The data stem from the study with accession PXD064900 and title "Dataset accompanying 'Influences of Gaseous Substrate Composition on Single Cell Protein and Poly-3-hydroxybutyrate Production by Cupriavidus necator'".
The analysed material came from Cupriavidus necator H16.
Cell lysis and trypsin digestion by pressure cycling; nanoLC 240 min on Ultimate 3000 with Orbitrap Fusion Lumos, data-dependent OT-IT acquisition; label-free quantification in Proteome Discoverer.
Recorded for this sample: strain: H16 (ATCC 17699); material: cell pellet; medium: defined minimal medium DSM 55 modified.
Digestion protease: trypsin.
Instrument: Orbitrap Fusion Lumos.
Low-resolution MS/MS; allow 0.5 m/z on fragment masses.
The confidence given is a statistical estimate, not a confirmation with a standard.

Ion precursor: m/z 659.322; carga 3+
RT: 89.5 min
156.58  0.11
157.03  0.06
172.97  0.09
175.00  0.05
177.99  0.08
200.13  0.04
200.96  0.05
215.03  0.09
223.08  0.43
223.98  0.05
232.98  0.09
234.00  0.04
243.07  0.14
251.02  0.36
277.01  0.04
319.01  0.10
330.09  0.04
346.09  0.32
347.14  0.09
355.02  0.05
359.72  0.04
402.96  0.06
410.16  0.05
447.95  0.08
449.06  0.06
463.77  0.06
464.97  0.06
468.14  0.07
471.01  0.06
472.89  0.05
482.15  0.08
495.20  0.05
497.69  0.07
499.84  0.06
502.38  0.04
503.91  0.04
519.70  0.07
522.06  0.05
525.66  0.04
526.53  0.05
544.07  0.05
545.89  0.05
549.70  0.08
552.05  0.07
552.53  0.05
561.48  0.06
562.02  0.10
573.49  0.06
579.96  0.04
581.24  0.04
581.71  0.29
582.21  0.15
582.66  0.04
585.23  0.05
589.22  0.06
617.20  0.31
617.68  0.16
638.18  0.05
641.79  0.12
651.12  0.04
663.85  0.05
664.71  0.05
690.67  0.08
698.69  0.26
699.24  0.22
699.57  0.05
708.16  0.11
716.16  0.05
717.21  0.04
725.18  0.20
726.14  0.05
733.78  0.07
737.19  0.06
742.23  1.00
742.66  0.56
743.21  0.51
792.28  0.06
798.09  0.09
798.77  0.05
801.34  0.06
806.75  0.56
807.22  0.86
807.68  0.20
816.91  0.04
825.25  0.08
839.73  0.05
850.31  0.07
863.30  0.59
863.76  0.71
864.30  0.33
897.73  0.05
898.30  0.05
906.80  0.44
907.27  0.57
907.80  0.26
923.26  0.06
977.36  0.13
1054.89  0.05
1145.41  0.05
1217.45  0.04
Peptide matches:
1. YSIESYAVQARPEGSRY (prob. 99%)
Mods: none
Share of listed intensity explained: 42%
Backbone bonds with an ion: 10 of 16
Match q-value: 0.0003
Precursor neutral mass: 1974.944 Da
Order taken from the database: V8-Q9, A10-R11, P12-E13, G14-Y17
Fragment ions: 223.08 is a2; 232.98 is b2-18; 251.02 is b2; 346.09 is b3-18; 468.14 is y8^2; 482.15 is y4; 562.02 is b5-18; 581.71 is y10^2; 617.20 is y11^2; 698.69 is y12^2; 708.16 is y6; 725.18 is b6-18; 726.14 is b6-18 13C; 742.23 is y13^2; 798.09 is y14-18^2; 807.22 is y14^2; 863.76 is y15^2; 907.27 is y16^2